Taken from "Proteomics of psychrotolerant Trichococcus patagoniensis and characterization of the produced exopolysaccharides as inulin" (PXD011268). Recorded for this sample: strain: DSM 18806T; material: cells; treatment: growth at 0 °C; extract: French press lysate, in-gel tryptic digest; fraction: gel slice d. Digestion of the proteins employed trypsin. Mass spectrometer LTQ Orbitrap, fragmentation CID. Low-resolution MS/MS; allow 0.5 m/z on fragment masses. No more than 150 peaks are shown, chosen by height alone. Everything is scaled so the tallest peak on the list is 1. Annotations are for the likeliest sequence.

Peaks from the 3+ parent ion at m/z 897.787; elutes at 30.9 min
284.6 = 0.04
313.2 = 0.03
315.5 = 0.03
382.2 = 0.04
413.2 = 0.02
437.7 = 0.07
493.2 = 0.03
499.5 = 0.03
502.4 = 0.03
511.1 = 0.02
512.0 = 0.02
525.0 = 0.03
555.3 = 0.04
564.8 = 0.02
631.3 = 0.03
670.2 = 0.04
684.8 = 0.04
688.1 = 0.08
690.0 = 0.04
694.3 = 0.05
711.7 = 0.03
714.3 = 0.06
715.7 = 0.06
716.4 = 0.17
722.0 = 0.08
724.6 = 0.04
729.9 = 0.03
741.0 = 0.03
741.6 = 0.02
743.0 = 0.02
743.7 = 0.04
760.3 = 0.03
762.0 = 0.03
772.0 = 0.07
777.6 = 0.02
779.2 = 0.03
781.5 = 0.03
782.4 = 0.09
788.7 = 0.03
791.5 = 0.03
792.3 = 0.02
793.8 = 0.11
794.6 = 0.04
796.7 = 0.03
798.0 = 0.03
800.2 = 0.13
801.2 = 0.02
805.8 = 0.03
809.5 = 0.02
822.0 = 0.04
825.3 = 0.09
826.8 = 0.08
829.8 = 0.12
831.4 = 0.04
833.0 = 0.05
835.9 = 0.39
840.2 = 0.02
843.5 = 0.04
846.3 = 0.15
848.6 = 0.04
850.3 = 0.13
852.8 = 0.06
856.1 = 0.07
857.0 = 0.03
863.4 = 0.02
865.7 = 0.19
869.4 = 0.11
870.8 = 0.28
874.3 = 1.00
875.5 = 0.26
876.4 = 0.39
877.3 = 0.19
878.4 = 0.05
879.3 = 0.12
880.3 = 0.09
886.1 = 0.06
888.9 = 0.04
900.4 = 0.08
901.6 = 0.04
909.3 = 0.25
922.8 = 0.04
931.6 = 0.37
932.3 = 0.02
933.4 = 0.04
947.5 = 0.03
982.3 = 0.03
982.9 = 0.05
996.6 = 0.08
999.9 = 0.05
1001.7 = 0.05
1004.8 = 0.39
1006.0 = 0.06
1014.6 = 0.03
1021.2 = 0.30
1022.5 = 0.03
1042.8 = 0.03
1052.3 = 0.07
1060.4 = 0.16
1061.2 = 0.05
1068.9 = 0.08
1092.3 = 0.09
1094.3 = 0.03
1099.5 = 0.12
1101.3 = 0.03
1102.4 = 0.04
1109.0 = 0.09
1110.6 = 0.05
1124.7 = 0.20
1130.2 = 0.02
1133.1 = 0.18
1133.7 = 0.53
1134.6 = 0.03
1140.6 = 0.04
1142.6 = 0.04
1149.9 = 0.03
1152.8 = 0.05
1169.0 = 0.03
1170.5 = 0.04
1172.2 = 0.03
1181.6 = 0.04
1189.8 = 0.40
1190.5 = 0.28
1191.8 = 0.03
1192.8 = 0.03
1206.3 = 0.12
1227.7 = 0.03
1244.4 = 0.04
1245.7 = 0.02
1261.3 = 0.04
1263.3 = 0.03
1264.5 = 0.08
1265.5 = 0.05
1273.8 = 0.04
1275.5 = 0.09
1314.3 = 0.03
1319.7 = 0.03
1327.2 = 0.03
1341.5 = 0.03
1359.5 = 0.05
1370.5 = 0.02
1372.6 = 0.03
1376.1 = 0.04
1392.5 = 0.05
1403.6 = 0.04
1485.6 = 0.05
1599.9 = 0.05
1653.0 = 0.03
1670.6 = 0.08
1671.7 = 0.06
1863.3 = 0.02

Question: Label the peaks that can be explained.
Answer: y22+++ (793.8); b15++ (800.2); b16-H2O++ (826.8); b16++ (835.9); y16++ (846.3); y24+++ (850.3); y9 (874.3); b17-H2O++ (900.4); b17++ (909.3); y18++ (931.6); y19++ (1004.8); y10 (1021.2); y20-NH3++ or y20-H2O++ (1060.4); y20++ (1068.9); y11 (1092.3); b21-H2O++ (1099.5); b21++ (1109.0); y21++ (1133.7); y22++ (1189.8); y12 (1206.3); b12 (1244.4); b25-NH3++ or b25-H2O++ (1264.5); y24++ (1275.5); b13 (1372.6); b14 (1485.6); b16 (1670.6); b16 13C (1671.7)

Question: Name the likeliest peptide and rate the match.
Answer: AAGLLEQM[+15.9949]GLEDKLNAM[+15.9949]PSTLSGGQK (secure, 99%)

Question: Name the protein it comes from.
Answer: Amino acid ABC transporter ATP-binding protein (PAAT family) (C8U37_101160, A0A2T5IR73), residues 127 to 152.